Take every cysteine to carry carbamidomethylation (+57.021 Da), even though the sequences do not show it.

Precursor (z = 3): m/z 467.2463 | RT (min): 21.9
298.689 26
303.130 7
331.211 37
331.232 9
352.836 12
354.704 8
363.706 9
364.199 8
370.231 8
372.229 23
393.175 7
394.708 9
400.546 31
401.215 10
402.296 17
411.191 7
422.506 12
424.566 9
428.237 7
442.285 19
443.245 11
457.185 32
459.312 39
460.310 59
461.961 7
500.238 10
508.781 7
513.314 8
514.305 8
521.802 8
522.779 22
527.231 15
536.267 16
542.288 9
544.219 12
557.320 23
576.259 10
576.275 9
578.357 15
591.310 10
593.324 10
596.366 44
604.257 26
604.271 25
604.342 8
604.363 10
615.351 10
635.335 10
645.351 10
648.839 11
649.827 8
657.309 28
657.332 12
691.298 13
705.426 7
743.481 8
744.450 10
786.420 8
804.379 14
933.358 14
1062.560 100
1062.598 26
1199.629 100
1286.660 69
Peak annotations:
* 1062.56 = y9
* 1199.63 = y10
* 1286.66 = y11
* 596.37 = y5
* 459.31 = y4
* 400.55 = y10^3
* 657.31 = b6
* 298.69 = y5^2
* 372.23 = y6^2
* 522.78 = y9-H2O^2
* 442.29 = y4-NH3
* 804.38 = b7
* 591.31 = y10-H2O^2
* 363.71 = y6-NH3^2
* 542.29 = b5
Rank 1: LSHGFDFHGVRK
Est. probability: 0.99
Modified residues: none
Chemical formula: C64H94N20O16
Monoisotopic mass: 1398.7157 Da
Share of listed intensity explained: 46%
Bond coverage: 7 of 11
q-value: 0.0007
Stretches of unproven order: G4-F5, G9-K12

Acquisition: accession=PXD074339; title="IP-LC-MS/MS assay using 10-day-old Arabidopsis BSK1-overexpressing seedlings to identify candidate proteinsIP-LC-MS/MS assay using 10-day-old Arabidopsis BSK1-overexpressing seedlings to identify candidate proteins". The sample material stems from Arabidopsis thaliana. Recorded for this sample: material: seedlings; time: 10 days; extract: anti-GFP immunoprecipitation. Peptides were produced with trypsin as the protease. Spectra were acquired by CID fragmentation; the instrument was timsTOF Pro.